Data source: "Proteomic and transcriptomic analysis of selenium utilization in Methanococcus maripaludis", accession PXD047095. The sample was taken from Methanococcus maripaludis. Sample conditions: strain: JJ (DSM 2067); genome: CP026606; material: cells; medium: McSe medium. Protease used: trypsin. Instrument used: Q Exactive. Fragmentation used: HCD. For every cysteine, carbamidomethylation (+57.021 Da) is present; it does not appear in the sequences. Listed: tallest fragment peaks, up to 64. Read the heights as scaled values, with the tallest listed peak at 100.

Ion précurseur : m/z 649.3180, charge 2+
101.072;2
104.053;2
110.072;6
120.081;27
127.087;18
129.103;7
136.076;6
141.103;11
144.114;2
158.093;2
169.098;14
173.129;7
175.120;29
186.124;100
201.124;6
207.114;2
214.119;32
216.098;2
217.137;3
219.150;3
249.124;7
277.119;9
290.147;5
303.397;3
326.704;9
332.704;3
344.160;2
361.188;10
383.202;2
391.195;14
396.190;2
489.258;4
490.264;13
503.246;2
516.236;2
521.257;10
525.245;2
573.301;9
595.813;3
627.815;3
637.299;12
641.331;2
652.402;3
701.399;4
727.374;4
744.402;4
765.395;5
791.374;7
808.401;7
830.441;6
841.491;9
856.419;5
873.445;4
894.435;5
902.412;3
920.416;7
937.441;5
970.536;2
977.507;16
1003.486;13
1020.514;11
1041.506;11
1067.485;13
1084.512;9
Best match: NVFEK(carb)M(ox)VTDR
Certainty: 90%
Modifications: carbamylation on K5 and oxidation on M6; Elemental formula: C54H88N16O19S; Calculated mass: 1296.6132 Da; Intensity explained: 63%; Bond coverage: 8 of 9; Observed mass: 1296.621 Da
Annotation:
104.05 immonium M
120.08 immonium F
158.09 y1-NH3
173.13 VT-CO internal
175.12 y1
186.12 a2
201.12 VT internal
214.12 b2
249.12 FE-CO internal
277.12 FE internal
290.15 y2
344.16 b3-NH3
361.19 b3
391.20 y3
396.19 y6-NH3 2+
490.26 y4
573.30 y5-CH4SO
637.30 y5
744.40 y6-CH4SO
791.37 y6-NH3
808.40 y6
873.45 y7-CH4SO
920.42 y7-NH3
937.44 y7
1020.51 y8-CH4SO
1067.49 y8-NH3
1084.51 y8